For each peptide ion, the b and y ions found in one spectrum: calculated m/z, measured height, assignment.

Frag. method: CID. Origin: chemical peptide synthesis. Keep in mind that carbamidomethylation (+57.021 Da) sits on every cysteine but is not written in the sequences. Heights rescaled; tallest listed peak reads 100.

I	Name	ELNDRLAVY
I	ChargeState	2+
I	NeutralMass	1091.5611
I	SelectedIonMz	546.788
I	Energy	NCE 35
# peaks
182.081	61% y(1)
243.134	4% b(2)
281.150	49% y(2)
352.187	4% y(3)
406.717	9% b(7)²⁺
425.725	1% y(7)²⁺
456.251	99% b(8)²⁺
465.271	7% y(4)
472.204	1% b(4)
482.267	1% y(8)²⁺
621.372	3% y(5)
628.305	6% b(5)
736.399	4% y(6)
741.389	10% b(6)
812.426	61% b(7)
850.442	17% y(7)
911.495	100% b(8)
//

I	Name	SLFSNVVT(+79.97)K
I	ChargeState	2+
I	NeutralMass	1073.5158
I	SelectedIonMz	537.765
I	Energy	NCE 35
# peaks
201.123	31% b(2)
328.127	9% y(2)
348.192	13% b(3)
427.195	11% y(3)
435.224	10% b(4)
437.707	49% y(7)²⁺
494.249	9% y(8)²⁺
526.264	11% y(4)
549.267	1% b(5)
640.307	13% y(5)
648.335	8% b(6)
727.339	36% y(6)
747.404	6% b(7)
874.407	100% y(7)
928.418	2% b(8)
//

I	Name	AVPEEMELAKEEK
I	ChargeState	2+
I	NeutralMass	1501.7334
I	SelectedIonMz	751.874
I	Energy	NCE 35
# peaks
276.155	1% y(2)
405.198	1% y(3)
533.293	1% y(4)
553.774	4% y(9)²⁺
604.330	2% y(5)
657.291	3% b(6)
666.821	100% y(11)²⁺
678.821	1% b(12)²⁺
716.355	2% y(12)²⁺
717.414	2% y(6)
970.455	1% b(9)
1098.550	1% b(10)
1106.540	3% y(9)
1227.593	2% b(11)
1332.635	4% y(11)
1356.635	2% b(12)
//

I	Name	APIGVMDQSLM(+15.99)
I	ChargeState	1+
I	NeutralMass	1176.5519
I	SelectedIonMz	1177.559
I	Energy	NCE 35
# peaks
339.203	3% b(4)
366.169	3% y(3)
438.271	10% b(5)
494.228	5% y(4)
569.312	21% b(6)
609.255	6% y(5)
684.339	53% b(7)
740.295	21% y(6)
812.397	59% b(8)
839.364	4% y(7)
896.385	37% y(8)
899.429	35% b(9)
1009.469	14% y(9)
1012.513	100% b(10)
1106.522	12% y(10)
//

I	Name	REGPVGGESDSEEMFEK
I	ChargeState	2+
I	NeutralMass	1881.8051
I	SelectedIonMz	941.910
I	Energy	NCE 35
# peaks
276.155	3% y(2)
286.151	3% b(2)
343.172	2% b(3)
423.224	18% y(3)
440.225	2% b(4)
536.239	2% b(11)²⁺
539.294	16% b(5)
554.264	26% y(4)
596.315	7% b(6)
600.760	4% b(12)²⁺
644.256	2% y(11)²⁺
653.337	6% b(7)
665.281	23% b(13)²⁺
683.307	20% y(5)
730.802	9% b(14)²⁺
782.379	29% b(8)
799.338	2% y(15)²⁺
804.336	6% b(15)²⁺
812.349	6% y(6)
868.857	8% b(16)²⁺
869.411	13% b(9)
899.382	70% y(7)
984.438	100% b(10)
1014.408	4% y(8)
1071.470	10% b(11)
1101.440	18% y(9)
1200.513	41% b(12)
1230.483	2% y(10)
1287.505	4% y(11)
1329.555	64% b(13)
1344.526	10% y(12)
1443.594	5% y(13)
1460.596	52% b(14)
1540.647	2% y(14)
1597.669	8% y(15)
1607.664	38% b(15)
1726.711	2% y(16)
1736.707	34% b(16)
//

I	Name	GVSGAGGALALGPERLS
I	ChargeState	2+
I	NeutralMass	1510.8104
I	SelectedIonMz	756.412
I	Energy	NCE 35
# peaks
372.188	3% b(5)
375.235	4% y(3)
429.209	2% b(6)
486.231	2% b(7)
504.278	1% y(4)
513.801	1% y(10)²⁺
542.311	1% y(11)²⁺
557.268	5% b(8)
570.822	2% y(12)²⁺
601.330	33% y(5)
606.341	2% y(13)²⁺
634.852	6% y(14)²⁺
647.349	38% b(15)²⁺
658.352	100% y(6)
670.352	16% b(9)
678.367	23% y(15)²⁺
703.891	43% b(16)²⁺
741.389	14% b(10)
771.436	39% y(7)
842.473	44% y(8)
854.473	51% b(11)
911.495	21% b(12)
955.557	24% y(9)
1008.547	1% b(13)
1026.594	6% y(10)
1083.616	10% y(11)
1137.590	4% b(14)
1140.637	21% y(12)
1211.674	2% y(13)
1268.696	2% y(14)
1293.691	1% b(15)
1355.728	1% y(15)
//

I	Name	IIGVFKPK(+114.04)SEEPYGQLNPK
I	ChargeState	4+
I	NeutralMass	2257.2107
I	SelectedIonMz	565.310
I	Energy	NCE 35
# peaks
227.175	5% b(2)
328.690	2% y(6)²⁺
358.208	1% y(3)
383.265	1% b(4)
458.748	8% y(8)²⁺
471.293	4% y(4)
480.601	1% b(12)³⁺
534.956	6% b(13)³⁺
553.963	2% b(14)³⁺
596.649	2% b(15)³⁺
599.351	2% y(5)
607.351	2% b(10)²⁺
625.992	4% y(15)³⁺
656.373	9% y(6)
658.429	1% b(6)
659.014	1% y(16)³⁺
672.358	9% b(17)³⁺
678.021	100% y(17)³⁺
715.716	3% y(18)³⁺
801.930	1% b(13)²⁺
894.470	1% b(15)²⁺
//

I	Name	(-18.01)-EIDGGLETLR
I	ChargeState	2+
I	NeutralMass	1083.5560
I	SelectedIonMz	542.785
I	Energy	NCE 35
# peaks
175.119	22% y(1)
225.123	6% b(2)
288.203	25% y(2)
316.192	2% y(5)²⁺
340.150	11% b(3)
344.703	2% y(6)²⁺
373.214	6% y(7)²⁺
389.251	74% y(3)
397.172	14% b(4)
430.727	54% y(8)²⁺
454.193	66% b(5)
487.269	12% y(9)²⁺
518.293	100% y(4)
567.277	61% b(6)
631.377	32% y(5)
688.399	15% y(6)
696.320	51% b(7)
745.420	13% y(7)
797.368	15% b(8)
860.447	3% y(8)
910.452	19% b(9)
//

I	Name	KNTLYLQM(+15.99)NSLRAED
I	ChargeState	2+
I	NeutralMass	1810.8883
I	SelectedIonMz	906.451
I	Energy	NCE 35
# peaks
344.193	3% b(3)
457.277	6% b(4)
490.226	19% y(4)
603.310	16% y(5)
605.300	3% b(10)²⁺
620.340	13% b(5)
661.842	16% b(11)²⁺
678.317	6% y(11)²⁺
690.342	10% y(6)
733.424	10% b(6)
734.859	10% y(12)²⁺
739.893	19% b(12)²⁺
775.411	23% b(13)²⁺
785.383	6% y(13)²⁺
804.385	16% y(7)
839.933	100% b(14)²⁺
842.404	35% y(14)²⁺
861.483	23% b(7)
951.420	16% y(8)
1079.479	23% y(9)
1122.561	6% b(9)
1192.563	32% y(10)
1322.677	6% b(11)
1355.626	29% y(11)
1468.710	6% y(12)
1569.758	6% y(13)
1683.801	6% y(14)
//

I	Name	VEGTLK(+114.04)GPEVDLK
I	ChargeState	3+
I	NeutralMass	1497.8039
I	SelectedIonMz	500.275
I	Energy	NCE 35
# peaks
229.118	14% b(2)
260.197	21% y(2)
286.140	2% b(3)
350.697	8% y(6)²⁺
371.708	2% b(6)²⁺
375.224	2% y(3)
379.208	8% y(7)²⁺
387.187	2% b(4)
400.219	2% b(7)²⁺
474.292	3% y(4)
556.819	6% y(9)²⁺
562.801	2% b(10)²⁺
603.335	2% y(5)
607.343	2% y(10)²⁺
620.314	23% b(11)²⁺
635.854	100% y(11)²⁺
676.856	1% b(12)²⁺
700.388	22% y(6)
742.409	7% b(6)
757.409	16% y(7)
799.431	4% b(7)
//

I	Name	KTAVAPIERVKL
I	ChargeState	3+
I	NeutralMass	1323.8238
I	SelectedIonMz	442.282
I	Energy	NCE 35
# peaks
132.102	2% y(1)
200.631	3% b(4)²⁺
230.150	1% b(2)
258.187	2% y(4)²⁺
260.197	2% y(2)
284.676	2% b(6)²⁺
400.255	3% b(4)
427.777	13% y(7)²⁺
463.295	14% y(8)²⁺
471.293	7% b(5)
483.790	1% b(9)²⁺
512.829	17% y(9)²⁺
515.366	2% y(4)
533.324	8% b(10)²⁺
548.348	23% y(10)²⁺
568.345	2% b(6)
597.372	36% b(11)²⁺
598.872	100% y(11)²⁺
644.409	8% y(5)
757.493	2% y(6)
854.546	11% y(7)
925.583	3% y(8)
//

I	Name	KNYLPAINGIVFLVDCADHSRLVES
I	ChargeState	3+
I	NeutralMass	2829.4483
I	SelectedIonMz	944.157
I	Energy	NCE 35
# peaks
519.293	7% b(4)
587.269	3% y(10)²⁺
603.346	1% y(5)
665.880	2% b(12)²⁺
690.378	4% y(6)
771.956	2% b(14)²⁺
800.466	2% b(7)
824.393	3% y(14)²⁺
827.437	8% y(7)
873.928	2% y(15)²⁺
909.485	29% b(16)²⁺
914.509	2% b(8)
1013.501	2% y(9)
1016.002	2% y(18)²⁺
1071.046	2% b(19)²⁺
1072.544	4% y(19)²⁺
1084.615	1% b(10)
1108.062	3% y(20)²⁺
1114.562	1% b(20)²⁺
1156.589	100% y(21)²⁺
1173.532	4% y(10)
1183.683	2% b(11)
1192.613	1% b(21)²⁺
1213.131	12% y(22)²⁺
1288.559	6% y(11)
1294.662	10% y(23)²⁺
1298.689	2% b(23)²⁺
1351.684	22% y(24)²⁺
1387.627	3% y(12)
1500.711	2% y(13)
1647.780	2% y(14)
1746.848	1% y(15)
//

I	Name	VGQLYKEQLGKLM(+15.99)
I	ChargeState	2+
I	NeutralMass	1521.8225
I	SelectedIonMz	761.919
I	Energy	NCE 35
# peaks
279.137	12% y(2)
285.156	11% b(3)
353.202	4% y(6)²⁺
398.240	9% b(4)
407.232	6% y(3)
464.254	22% y(4)
481.771	4% y(8)²⁺
558.806	1% b(10)²⁺
561.303	12% b(5)
563.302	4% y(9)²⁺
577.338	15% y(5)
619.844	9% y(10)²⁺
622.854	17% b(11)²⁺
679.396	100% b(12)²⁺
683.874	12% y(11)²⁺
689.398	9% b(6)
705.396	10% y(6)
712.384	15% y(12)²⁺
818.441	11% b(7)
834.439	23% y(7)
946.499	16% b(8)
962.534	32% y(8)
1059.583	37% b(9)
1116.605	22% b(10)
1125.597	30% y(9)
1238.681	9% y(10)
1244.700	24% b(11)
1357.784	4% b(12)
//

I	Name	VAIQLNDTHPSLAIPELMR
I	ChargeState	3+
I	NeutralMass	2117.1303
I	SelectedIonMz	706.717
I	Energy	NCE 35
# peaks
284.197	4% b(3)
323.173	6% y(5)²⁺
379.715	1% y(6)²⁺
412.255	5% b(4)
419.243	2% y(3)
496.762	1% b(9)²⁺
525.340	8% b(5)
548.286	2% y(4)
563.818	8% y(10)²⁺
588.804	2% b(11)²⁺
632.348	7% y(11)²⁺
639.382	9% b(6)
645.339	43% y(5)
680.865	14% b(13)²⁺
682.871	29% y(12)²⁺
737.407	10% b(14)²⁺
740.385	10% y(13)²⁺
754.409	6% b(7)
758.423	5% y(6)
797.406	70% y(14)²⁺
829.460	5% y(7)
850.454	1% b(16)²⁺
853.948	100% y(15)²⁺
855.457	25% b(8)
906.996	2% b(17)²⁺
917.978	84% y(16)²⁺
942.544	2% y(8)
974.520	41% y(17)²⁺
992.516	5% b(9)
1010.038	9% y(18)²⁺
1126.629	6% y(10)
//